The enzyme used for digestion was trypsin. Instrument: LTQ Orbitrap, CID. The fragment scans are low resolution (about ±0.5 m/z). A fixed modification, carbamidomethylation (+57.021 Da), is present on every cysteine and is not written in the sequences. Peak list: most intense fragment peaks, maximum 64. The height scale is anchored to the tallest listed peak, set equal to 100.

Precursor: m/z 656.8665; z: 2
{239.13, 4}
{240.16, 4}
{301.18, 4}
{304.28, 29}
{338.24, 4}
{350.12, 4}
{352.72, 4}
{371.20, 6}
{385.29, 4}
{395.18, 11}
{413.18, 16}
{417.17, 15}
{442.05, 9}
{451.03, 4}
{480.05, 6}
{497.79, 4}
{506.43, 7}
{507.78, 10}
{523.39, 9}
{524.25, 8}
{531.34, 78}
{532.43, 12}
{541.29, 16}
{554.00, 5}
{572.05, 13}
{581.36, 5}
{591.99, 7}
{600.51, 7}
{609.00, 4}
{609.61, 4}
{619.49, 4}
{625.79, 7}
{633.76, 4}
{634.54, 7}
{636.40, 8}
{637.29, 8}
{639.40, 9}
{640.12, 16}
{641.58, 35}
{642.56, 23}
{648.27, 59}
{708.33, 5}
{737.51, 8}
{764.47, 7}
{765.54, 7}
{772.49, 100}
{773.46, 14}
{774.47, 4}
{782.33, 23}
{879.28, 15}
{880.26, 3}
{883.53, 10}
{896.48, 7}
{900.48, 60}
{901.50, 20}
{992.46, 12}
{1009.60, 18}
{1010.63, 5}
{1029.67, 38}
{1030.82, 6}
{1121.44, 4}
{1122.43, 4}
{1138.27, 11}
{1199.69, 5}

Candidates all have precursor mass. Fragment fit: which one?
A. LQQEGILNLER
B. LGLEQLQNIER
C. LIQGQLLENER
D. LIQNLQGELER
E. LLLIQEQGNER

B, namely LGLEQLQNIER. b and y ion matches: 9 for A, 16 for B, 9 for C, 8 for D and 6 for E.

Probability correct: 99%
Marked peaks: 304.28: y2 | 417.17: y3 | 531.34: y4 | 772.49: y6 | 900.48: y7 | 1029.67: y8 | 572.05: y9^2 | 1199.69: y10 | 600.51: y10^2 | 413.18: b4 | 541.29: b5 | 782.33: b7 | 896.48: b8 | 1009.60: b9 | 883.53: y7-17 | 395.18: b4-18 | 523.39: b5-18 | 636.40: b6-18 | 764.47: b7-18 | 765.54: b7-17 | 992.46: b9-17 | 1121.44: b10-17 | 385.29: a4 | 648.27: p-18^2 | 532.43: y4 13C | 773.46: y6 13C | 901.50: y7 13C | 1010.63: b9 13C | 1030.82: y8 13C